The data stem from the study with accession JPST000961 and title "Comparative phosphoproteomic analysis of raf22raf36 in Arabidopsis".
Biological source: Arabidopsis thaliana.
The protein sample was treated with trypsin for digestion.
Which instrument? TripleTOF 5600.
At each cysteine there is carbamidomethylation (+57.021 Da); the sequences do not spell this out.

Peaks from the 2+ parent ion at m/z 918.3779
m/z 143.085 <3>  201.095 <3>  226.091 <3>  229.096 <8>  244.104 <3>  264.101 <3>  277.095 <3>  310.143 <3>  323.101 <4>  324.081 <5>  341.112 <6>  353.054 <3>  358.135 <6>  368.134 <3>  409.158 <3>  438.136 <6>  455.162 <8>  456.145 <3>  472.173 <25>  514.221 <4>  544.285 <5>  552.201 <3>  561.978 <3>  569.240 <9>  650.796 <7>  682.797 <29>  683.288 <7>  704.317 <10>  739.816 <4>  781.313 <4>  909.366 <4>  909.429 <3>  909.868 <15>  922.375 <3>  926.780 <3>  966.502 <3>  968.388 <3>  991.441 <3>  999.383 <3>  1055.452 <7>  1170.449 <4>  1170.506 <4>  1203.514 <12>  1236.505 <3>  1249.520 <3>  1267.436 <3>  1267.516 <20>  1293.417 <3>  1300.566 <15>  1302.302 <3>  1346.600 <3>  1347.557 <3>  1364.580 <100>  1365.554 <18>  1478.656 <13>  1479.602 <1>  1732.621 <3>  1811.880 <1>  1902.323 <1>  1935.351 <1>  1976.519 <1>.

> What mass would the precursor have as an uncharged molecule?
The value is 1834.741 Da, the product of (m/z − 1.00728) and 2.

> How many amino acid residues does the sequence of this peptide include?
Number of residues: 16.

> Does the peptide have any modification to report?
Yes, this peptide has oxidation on M10.

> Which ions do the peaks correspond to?
201.095 = a2+ | 229.096 = b2+ | 310.143 = int PPD | 341.112 = b3-NH3+ | 358.135 = b3+ | 472.173 = b4+ | 544.285 = y5+ | 552.201 = b5-NH3+ | 569.240 = b5+ | 650.796 = y12-CH4SO++ | 682.797 = y12++ | 704.317 = y6+ | 739.816 = y13++ | 781.313 = b7+ | 909.366 = parent-H2O++ | 909.868 = parent-NH3++ | 968.388 = b9-NH3+ | 991.441 = y9-CH4SO+ | 1055.452 = y9+ | 1170.449 = y10+ | 1249.520 = y11-H2O+ | 1267.516 = y11+ | 1347.557 = y12-NH3+ | 1364.580 = y12+

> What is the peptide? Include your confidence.
NNENPPDGFM[+15.9949]CPGGWK
Est. probability: 99%